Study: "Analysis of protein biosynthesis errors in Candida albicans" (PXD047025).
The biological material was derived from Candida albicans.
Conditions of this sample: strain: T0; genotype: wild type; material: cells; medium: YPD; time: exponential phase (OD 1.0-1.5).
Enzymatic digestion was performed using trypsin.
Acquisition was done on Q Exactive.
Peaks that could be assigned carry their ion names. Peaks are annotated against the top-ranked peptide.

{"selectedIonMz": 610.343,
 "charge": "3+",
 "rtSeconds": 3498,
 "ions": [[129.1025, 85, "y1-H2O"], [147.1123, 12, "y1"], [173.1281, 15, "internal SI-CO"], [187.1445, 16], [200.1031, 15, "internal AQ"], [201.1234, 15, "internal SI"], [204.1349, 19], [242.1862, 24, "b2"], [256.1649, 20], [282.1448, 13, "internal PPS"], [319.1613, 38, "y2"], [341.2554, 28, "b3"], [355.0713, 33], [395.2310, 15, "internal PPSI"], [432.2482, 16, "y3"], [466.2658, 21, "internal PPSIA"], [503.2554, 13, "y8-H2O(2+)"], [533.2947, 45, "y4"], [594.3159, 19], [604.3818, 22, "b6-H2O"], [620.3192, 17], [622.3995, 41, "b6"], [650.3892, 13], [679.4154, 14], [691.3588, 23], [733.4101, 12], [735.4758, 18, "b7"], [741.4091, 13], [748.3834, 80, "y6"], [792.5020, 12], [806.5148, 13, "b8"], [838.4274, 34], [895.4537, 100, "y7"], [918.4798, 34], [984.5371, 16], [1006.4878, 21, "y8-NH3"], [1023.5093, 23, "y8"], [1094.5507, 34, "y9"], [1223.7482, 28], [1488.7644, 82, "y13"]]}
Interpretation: LKVPPSIAQFSQTLD[+57.0215]K 75%; alternatively none of these 25%
Observed mass: 1828.007 Da